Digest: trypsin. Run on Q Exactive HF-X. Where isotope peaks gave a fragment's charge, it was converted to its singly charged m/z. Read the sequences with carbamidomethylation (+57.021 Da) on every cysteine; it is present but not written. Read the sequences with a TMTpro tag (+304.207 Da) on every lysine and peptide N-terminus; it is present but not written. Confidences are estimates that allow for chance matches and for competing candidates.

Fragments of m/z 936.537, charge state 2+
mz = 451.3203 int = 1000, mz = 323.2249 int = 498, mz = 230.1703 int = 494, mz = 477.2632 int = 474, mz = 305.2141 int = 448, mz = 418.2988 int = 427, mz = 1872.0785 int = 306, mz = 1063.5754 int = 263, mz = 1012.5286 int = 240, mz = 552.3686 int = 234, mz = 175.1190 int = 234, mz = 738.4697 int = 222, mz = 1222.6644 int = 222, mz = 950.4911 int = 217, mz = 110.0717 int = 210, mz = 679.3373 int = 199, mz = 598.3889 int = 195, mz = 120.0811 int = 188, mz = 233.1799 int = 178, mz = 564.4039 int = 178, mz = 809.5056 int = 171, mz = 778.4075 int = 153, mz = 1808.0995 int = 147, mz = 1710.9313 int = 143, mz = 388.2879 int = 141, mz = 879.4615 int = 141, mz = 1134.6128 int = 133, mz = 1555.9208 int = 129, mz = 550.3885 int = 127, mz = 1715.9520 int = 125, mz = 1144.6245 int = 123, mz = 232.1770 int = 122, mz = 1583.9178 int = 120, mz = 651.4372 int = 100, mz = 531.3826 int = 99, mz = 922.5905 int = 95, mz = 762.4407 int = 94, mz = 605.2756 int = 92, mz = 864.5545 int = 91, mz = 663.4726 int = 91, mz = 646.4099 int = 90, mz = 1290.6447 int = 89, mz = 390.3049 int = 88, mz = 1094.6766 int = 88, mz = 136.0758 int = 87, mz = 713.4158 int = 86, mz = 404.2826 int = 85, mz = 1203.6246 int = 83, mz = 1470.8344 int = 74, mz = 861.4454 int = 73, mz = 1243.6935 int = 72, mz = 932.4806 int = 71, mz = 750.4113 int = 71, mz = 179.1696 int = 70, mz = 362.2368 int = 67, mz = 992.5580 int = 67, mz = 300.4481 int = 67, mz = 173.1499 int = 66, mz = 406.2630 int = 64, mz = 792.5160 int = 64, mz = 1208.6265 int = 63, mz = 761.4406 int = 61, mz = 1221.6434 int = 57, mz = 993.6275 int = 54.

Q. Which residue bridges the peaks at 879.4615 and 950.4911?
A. That is a gap of 71.0296, so it matches alanine (A) (residue mass 71.0371).

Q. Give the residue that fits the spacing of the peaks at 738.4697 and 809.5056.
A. The residue mass of alanine (A) is 71.0371, which matches the gap of 71.0359.

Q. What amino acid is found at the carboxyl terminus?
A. Lysine [K].

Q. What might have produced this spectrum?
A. {"GDW[+15.9949]VTALASVTK": "high, 90%"}

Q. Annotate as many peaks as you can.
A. 451.3203 is y1; 552.3686 is y2; 651.4372 is y3; 738.4697 is y4; 809.5056 is y5; 922.5905 is y6; 993.6275 is y7; 1094.6766 is y8; 362.2368 is b1; 477.2632 is b2; 679.3373 is b3; 778.4075 is b4; 879.4615 is b5; 950.4911 is b6; 1063.5754 is b7; 1134.6128 is b8; 1221.6434 is b9; 861.4454 is b5-H2O; 932.4806 is b6-H2O; 1203.6246 is b9-H2O; 750.4113 is a4; 1872.0785 is parent; 305.2141 is tag ion

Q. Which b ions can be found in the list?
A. b1, b2, b3, b4, b5, b6, b7, b8 and b9.

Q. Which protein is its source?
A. Titin (TTN, Q8WZ42), residues 19964 to 19975.

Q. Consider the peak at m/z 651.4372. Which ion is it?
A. The peak at m/z 651.4372 comes from y3, that is, the last 3 residues (VTK), charge 1+.

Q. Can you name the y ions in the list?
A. y1, y2, y3, y4, y5, y6, y7 and y8.